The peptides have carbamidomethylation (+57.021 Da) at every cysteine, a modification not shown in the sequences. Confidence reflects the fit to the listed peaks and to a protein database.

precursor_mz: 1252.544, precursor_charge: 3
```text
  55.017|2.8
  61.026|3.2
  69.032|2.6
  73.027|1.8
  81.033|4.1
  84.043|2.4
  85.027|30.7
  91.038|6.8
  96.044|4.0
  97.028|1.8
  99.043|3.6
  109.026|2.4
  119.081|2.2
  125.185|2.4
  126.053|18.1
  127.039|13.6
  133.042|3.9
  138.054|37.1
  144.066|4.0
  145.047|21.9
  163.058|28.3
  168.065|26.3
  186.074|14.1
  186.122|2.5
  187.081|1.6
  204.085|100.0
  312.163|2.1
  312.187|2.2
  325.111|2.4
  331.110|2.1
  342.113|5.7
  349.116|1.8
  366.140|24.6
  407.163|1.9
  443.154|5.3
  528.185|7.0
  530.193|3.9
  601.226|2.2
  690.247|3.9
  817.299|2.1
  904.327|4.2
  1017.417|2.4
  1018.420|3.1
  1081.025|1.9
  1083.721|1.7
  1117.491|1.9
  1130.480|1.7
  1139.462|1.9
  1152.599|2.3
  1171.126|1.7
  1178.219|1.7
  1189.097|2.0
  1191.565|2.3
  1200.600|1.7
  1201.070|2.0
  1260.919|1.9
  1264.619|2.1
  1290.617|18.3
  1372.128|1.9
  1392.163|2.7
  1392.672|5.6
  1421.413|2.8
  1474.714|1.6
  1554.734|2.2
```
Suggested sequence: STGKPTLYN(+1378.48)VSLVLSDTASTCY
Probability correct: 0.90
Modified residues: an N-glycan of composition HexNAc2Hex6 on N9 | Elemental formula: C155H251N27O77S | Intensity explained: 57% | Cleavages seen: 7 of 21 | Neutral mass: 3754.610 Da
Explained peaks: 342.113 y2, 443.154 y3, 530.193 y4, 601.226 y5, 817.299 y7, 904.327 y8, 1017.417 y9, 138.054 HexNAc fragment oxonium, 144.066 HexNAc fragment oxonium, 168.065 HexNAc-2H2O oxonium, 186.074 HexNAc-H2O oxonium, 204.085 HexNAc oxonium, 366.140 HexHexNAc oxonium, 528.185 Hex2HexNAc oxonium, 1189.097 Y0++, 1290.617 Y1++, 1392.163 Y2++, 186.122 internal GK, 349.116 internal STC, 133.042 imm(C(cam)), 1392.672 Y2++ isotope

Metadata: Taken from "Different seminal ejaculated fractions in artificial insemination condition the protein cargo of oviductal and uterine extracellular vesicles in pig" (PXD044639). The biological source of the sample is Sus scrofa domesticus. Sample conditions: strain: Large White x Landrace crossbred sows; time: day 6 after onset of estrus or insemination; method: Agilent 6550 Q-TOF, reversed-phase C18, positive ESI, auto MS/MS. The digest was prepared with trypsin. Fragmentation = CID.